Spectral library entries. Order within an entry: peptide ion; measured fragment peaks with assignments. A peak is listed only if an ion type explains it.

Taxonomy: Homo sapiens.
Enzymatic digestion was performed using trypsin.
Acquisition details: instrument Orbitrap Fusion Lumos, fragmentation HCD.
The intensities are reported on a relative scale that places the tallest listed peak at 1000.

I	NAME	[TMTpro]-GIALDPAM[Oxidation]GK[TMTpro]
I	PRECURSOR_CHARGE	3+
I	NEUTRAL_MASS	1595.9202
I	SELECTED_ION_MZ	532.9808
|peak_mz|Rel. Int.|annotation|
|---:|---:|---:|
|141.102|59|internal PA-CO|
|169.097|83|internal PA|
|229.118|43|internal LD|
|284.124|27|internal DPA|
|296.193|145|y3-CH4SO++|
|300.155|27|internal ALD|
|305.214|54|tag ion|
|316.133|81|internal PAM[Oxidation]|
|319.679|24|y3-NH3++|
|328.192|115|y3++|
|331.711|32|y4-CH4SO++|
|362.236|42|b1+|
|363.711|40|y4++|
|380.238|130|y5-CH4SO++|
|412.237|321|y5++|
|447.325|26|a2+|
|451.320|148|y1+|
|475.320|136|b2+|
|508.341|568|y2+|
|511.648|46|precursor-CH4SO+++|
|546.357|337|b3+|
|591.378|189|y3-CH4SO+|
|655.377|267|y3+|
|659.441|170|b4+|
|662.415|72|y4-CH4SO+|
|726.414|90|y4+|
|759.468|44|y5-CH4SO+|
|774.468|1000|b5+|
|823.466|42|y5+|
|942.557|64|b7+|
//
Confidence: 99%

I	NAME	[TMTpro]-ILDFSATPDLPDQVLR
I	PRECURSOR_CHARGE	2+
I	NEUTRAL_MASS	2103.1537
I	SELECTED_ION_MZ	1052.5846
|peak_mz|Rel. Int.|annotation|
|---:|---:|---:|
|120.080|53|imm. F|
|175.118|138|y1+|
|288.202|54|y2+|
|305.214|194|tag ion|
|341.145|61|internal PDQ|
|390.303|252|a1+|
|418.298|603|b1+|
|497.319|32|y4-H2O+|
|515.329|492|y4+|
|531.382|159|b2+|
|646.409|496|b3+|
|710.384|33|y6-NH3+|
|727.408|178|y6+|
|765.484|34|a4+|
|793.478|144|b4+|
|823.468|35|y7-NH3+|
|835.416|39|y15-NH3++|
|840.493|1000|y7+|
|880.511|159|b5+|
|933.534|63|b6-H2O+|
|951.546|169|b6+|
|1034.581|57|b7-H2O+|
|1043.573|198|precursor-H2O++|
|1153.620|139|y10+|
|1224.658|105|y11+|
|1264.673|214|b9+|
|1311.686|164|y12+|
|1377.754|60|b10+|
|1458.757|379|y13+|
|1573.783|134|y14+|
|1589.828|43|b12+|
|1686.860|355|y15+|
|1799.936|46|b14-NH3+|
//
Confidence: 99%

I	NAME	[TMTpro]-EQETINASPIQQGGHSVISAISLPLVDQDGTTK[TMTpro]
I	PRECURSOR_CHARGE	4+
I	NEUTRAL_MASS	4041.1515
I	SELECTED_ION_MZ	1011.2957
|peak_mz|Rel. Int.|annotation|
|---:|---:|---:|
|183.149|333|internal PI-CO|
|211.144|463|internal PI|
|305.214|121|tag ion|
|310.212|133|internal PLV|
|425.239|244|internal PLVD|
|434.256|129|b1+|
|451.319|727|y1+|
|552.367|731|y2+|
|553.297|139|internal PLVDQ|
|653.414|233|y3+|
|668.324|254|internal PLVDQD|
|680.374|125|y10-H2O++|
|689.380|273|y10++|
|689.881|307|y10++ M+1|
|691.357|176|b3+|
|710.436|799|y4+|
|774.393|108|b4-H2O+|
|792.405|280|b4+|
|807.452|111|y5-H2O+|
|825.462|635|y5+|
|905.487|336|b5+|
|936.496|179|y6-NH3+|
|947.981|154|b15++|
|953.521|172|y6+|
|991.497|210|b16++|
|991.998|300|b16++ M+1|
|1019.531|234|b6+|
|1032.026|263|b17-H2O++|
|1041.031|389|b17++|
|1041.532|552|b17++ M+1|
|1050.536|123|y7-H2O+|
|1068.547|593|y7+|
|1090.567|236|b7+|
|1097.572|411|b18++|
|1098.074|750|b18++ M+1|
|1132.083|202|b19-H2O++|
|1132.586|356|b19-NH3++|
|1141.089|163|b19++|
|1141.589|270|b19++ M+1|
|1159.591|146|b8-H2O+|
|1167.606|377|y8+|
|1176.607|433|b20++|
|1233.148|236|b21++|
|1233.651|499|b21++ M+1|
|1267.659|451|b22-H2O++|
|1268.161|1000|b22-NH3++|
|1276.664|131|b22++|
|1277.166|288|b22++ M+1|
|1324.200|133|b23-H2O++|
|1324.702|519|b23-NH3++|
|1359.733|106|y10-H2O+|
|1377.743|420|y10+|
|1387.735|121|b10+|
//
Confidence: 99%

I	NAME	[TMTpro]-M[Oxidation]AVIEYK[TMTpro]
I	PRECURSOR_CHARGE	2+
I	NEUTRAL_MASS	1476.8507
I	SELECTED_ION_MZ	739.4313
|peak_mz|Rel. Int.|annotation|
|---:|---:|---:|
|305.214|71|tag ion|
|451.320|109|y1+|
|452.249|58|b1+|
|459.288|58|b2-CH4SO+|
|523.286|40|b2+|
|558.357|101|b3-CH4SO+|
|594.359|16|a3+|
|614.383|117|y2+|
|622.354|64|b3+|
|671.441|75|b4-CH4SO+|
|707.433|1000|precursor-CH4SO++|
|725.415|17|y3-H2O+|
|735.439|39|b4+|
|743.425|112|y3+|
|800.483|92|b5-CH4SO+|
|856.509|106|y4+|
|864.481|43|b5+|
|955.577|47|y5+|
|963.546|46|b6-CH4SO+|
|1026.614|72|y6+|
|1027.545|26|b6+|
//
Confidence: 99%

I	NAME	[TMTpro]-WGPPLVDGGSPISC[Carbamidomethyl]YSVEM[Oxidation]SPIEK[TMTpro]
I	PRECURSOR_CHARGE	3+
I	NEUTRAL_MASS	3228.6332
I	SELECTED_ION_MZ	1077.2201
|peak_mz|Rel. Int.|annotation|
|---:|---:|---:|
|136.075|85|imm. Y|
|183.149|214|internal PL-CO|
|185.092|58|internal SP|
|211.144|118|internal PL|
|248.070|151|internal SC[Carbamidomethyl]|
|280.165|156|internal SPI-H2O|
|298.176|192|internal SPI|
|305.214|227|tag ion|
|411.133|62|internal SC[Carbamidomethyl]Y|
|451.320|528|y1+|
|491.294|386|b1+|
|548.315|261|b2+|
|562.352|98|y2-H2O+|
|580.362|527|y2+|
|626.836|92|y8++|
|693.445|93|y3+|
|790.498|1000|y4+|
|827.511|107|a5+|
|855.504|262|b5+|
|859.520|121|y5-H2O+|
|877.530|519|y5+|
|954.571|371|b6+|
|960.566|201|y6-CH4SO+|
|1024.562|83|y6+|
|1069.600|319|b7+|
|1089.612|143|y7-CH4SO+|
|1153.608|295|y7+|
|1183.638|175|b9+|
|1242.675|98|a10+|
|1252.667|239|y8+|
|1270.672|573|b10+|
|1339.706|153|y9+|
|1480.812|168|b12+|
//
Confidence: 99%